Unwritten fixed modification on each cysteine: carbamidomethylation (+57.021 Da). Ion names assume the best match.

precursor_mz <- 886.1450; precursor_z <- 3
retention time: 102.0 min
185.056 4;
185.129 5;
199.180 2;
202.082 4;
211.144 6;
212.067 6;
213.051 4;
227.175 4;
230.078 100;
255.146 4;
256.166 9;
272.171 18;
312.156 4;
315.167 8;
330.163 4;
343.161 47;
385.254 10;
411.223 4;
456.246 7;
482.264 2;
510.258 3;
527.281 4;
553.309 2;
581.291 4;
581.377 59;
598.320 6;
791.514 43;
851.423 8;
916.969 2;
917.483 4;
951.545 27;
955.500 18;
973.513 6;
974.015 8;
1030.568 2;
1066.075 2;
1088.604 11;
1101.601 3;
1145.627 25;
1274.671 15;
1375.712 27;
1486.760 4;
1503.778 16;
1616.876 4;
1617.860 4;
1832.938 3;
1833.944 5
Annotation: 272.171 -> y2 +PR | 385.254 -> y3 +L | 581.377 -> y5 +PV | 791.514 -> y7 +PI | 951.545 -> y8 +C | 1088.604 -> y9 +H | 1145.627 -> y10 +G | 1274.671 -> y11 +E | 1375.712 -> y12 +T | 1503.778 -> y13 +Q | 1832.938 -> y16 +DTL | 916.969 -> y16++ | 973.513 -> y17++ +L | 230.078 -> b2 +DN | 343.161 -> b3 +L | 456.246 -> b4 +L | 527.281 -> b5 +A | 598.320 -> b6 +A | 255.146 -> y2-NH3 | 1486.760 -> y13-NH3 | 212.067 -> b2-H2O | 213.051 -> b2-NH3 | 510.258 -> b5-NH3 | 581.291 -> b6-NH3 | 202.082 -> a2 | 315.167 -> a3 | 185.129 -> int LA | 199.180 -> int LL-CO | 211.144 -> int PI | 227.175 -> int LL | 256.166 -> int LAA | 312.156 -> int LDT-H2O | 330.163 -> int LDT | 974.015 -> y17++ iso1 | 1833.944 -> y16 iso1
Match: DNLLAAILDTLQTEGHCPIPVLPR, probability 0.99
PTMs: only the fixed ones
Calculated mass: 2655.4054 Da
Precursor mass error: +2.9 ppm
Intensity explained: 90%
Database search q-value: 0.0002

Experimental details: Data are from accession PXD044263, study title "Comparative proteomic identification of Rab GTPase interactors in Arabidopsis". Taxon: Arabidopsis thaliana. Experimental condition: strain: Col-0; material: roots; treatment: naphthyl acetic acid; dose: 5 µM; time: 3 days after treatment (17 days growth); medium: 0.3x Murashige and Skoog, 1% sucrose, liquid; extract: anti-GFP co-immunoprecipitation of crosslinked microsomes. Proteins were digested with trypsin. Instrument for these spectra: Q Exactive.